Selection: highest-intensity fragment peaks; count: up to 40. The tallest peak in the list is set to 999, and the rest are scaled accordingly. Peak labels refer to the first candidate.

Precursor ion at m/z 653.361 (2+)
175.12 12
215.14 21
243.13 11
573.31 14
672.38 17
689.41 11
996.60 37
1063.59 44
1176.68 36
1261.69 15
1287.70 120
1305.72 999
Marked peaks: y1 (175.12), y6 (689.41), y10 (1063.59), y11 (1176.68), b2 (243.13), y5-NH3 (573.31), y6-NH3 (672.38), a2 (215.14), precursor (1305.72)
Proposed sequence: EITSSVVASRTR [90%]
Modifications: none; Formula: C53H96N18O20; Calculated monoisotopic mass: 1304.7048 Da; Bonds covered: 4 of 11; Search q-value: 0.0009; Protein: Oligophrenin-1 (OPHN1, O60890); Organism: Homo sapiens; Neutral mass: 1304.707 Da; Residues whose order the peaks leave open: T3-V6, V7-T11

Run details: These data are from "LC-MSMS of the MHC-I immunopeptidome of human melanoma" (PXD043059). Organism of origin: Homo sapiens. Experimental condition: extract: MHC class I immunoprecipitated peptides. Which protease was used? None; the peptides were measured undigested. Acquisition instrument: orbitrap.